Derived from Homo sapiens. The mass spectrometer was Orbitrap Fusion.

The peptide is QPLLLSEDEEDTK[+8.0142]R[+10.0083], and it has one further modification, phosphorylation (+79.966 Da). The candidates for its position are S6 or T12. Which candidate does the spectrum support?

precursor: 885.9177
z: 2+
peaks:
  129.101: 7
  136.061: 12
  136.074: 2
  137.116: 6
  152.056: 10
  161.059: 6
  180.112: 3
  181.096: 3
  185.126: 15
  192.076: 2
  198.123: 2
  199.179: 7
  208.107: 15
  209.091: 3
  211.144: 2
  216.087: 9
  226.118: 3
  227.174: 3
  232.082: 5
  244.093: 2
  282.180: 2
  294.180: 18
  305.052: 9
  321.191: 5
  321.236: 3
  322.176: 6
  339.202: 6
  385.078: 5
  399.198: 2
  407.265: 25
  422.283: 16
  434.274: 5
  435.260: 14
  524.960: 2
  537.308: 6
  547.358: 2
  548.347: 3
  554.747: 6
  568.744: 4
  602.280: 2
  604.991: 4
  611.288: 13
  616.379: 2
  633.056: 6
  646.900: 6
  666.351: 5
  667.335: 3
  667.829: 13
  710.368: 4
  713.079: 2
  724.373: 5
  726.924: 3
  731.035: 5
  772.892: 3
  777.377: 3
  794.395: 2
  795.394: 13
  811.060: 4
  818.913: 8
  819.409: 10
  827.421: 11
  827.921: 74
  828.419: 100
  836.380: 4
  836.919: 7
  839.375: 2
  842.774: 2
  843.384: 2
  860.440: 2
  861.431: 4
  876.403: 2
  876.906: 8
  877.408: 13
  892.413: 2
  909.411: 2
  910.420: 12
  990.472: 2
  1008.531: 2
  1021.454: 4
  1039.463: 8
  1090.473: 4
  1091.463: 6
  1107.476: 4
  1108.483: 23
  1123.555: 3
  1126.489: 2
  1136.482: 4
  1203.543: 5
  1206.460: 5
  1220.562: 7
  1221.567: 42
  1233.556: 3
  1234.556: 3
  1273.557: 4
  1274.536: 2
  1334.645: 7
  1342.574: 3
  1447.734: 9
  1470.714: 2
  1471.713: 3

Modification at S6 explains y3 at 422.283, y6 at 795.394 and y7 at 910.420; modification at T12 does not. The site turns out to be S6: QPLLLS[+79.9663]EDEEDTK[+8.0142]R[+10.0083].

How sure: near certain, 99%
Identified fragments: 185.13 [y1]; 198.12 [a2]; 199.18 [internal-LL-CO]; 208.11 [b2-H2O]; 209.09 [b2-NH3]; 211.14 [internal-PL]; 226.12 [b2]; 227.17 [internal-LL]; 321.19 [b3-H2O]; 321.24 [y2]; 322.18 [b3-NH3]; 339.20 [b3]; 422.28 [y3]; 434.27 [b4-H2O]; 435.26 [b4-NH3]; 537.31 [y4]; 547.36 [b5-H2O]; 548.35 [b5-NH3]; 554.75 [y9-H3PO4²⁺]; 611.29 [y10-H3PO4²⁺]; 666.35 [y5]; 667.83 [y11-H3PO4²⁺]; 724.37 [y12-H3PO4²⁺]; 772.89 [y13-H3PO4²⁺]; 777.38 [y6-H2O]; 795.39 [y6]; 836.92 [precursor-H3PO4²⁺]; 876.91 [precursor-H2O²⁺]; 877.41 [precursor-NH3²⁺]; 892.41 [y7-H2O]; 910.42 [y7]; 1021.45 [y8-H2O]; 1039.46 [y8]; 1108.48 [y9-H3PO4]; 1206.46 [y9]; 1221.57 [y10-H3PO4]; 1334.65 [y11-H3PO4]; 1447.73 [y12-H3PO4]